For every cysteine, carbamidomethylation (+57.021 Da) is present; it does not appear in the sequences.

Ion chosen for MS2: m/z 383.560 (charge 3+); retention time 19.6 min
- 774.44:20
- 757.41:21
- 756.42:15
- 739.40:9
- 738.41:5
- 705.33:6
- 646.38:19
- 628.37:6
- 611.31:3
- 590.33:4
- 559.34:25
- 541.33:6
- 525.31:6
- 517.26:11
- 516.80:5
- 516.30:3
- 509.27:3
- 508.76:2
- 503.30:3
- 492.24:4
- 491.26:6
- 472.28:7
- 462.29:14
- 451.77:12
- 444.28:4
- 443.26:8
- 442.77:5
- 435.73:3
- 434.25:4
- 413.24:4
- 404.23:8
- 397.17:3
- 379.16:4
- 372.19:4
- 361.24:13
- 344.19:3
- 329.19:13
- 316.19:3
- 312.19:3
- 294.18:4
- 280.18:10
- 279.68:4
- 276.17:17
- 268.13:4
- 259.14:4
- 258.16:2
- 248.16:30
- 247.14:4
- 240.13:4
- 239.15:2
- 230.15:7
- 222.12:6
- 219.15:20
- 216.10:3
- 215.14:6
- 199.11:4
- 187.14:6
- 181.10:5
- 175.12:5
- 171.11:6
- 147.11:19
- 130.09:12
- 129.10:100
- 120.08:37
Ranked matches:
1) VFKQSPTLTK - 99%
Modified residues: none
Formula: C53H89N13O15
Interpreted peaks:
129.10 y1-H2O
120.08 imm(F)
248.16 y2
559.34 y5
757.41 y7-NH3
219.15 a2
774.44 y7
646.38 y6
147.11 y1
276.17 int FK
756.42 y7-H2O
462.29 y4
361.24 y3
130.09 y1-NH3
451.77 y8++
280.18 y5++
443.26 y8-NH3++
404.23 int FKQ
230.15 y2-H2O
171.11 int PT-CO
541.33 y5-H2O
491.26 int FKQS
187.14 int TL-CO
525.31 y9++
215.14 int TL
628.37 y6-H2O
442.77 y8-H2O++
181.10 int PT-H2O
516.80 y9-NH3++
199.11 int PT
413.24 int PTLT
444.28 y4-H2O
247.14 b2
590.33 b5
294.18 int PTL-H2O
344.19 b6++
216.10 int QS
312.19 int PTL
516.30 y9-H2O++
503.30 b4

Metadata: Experimental condition: run type: standard. Fragmented using HCD. Source: synthetic peptides.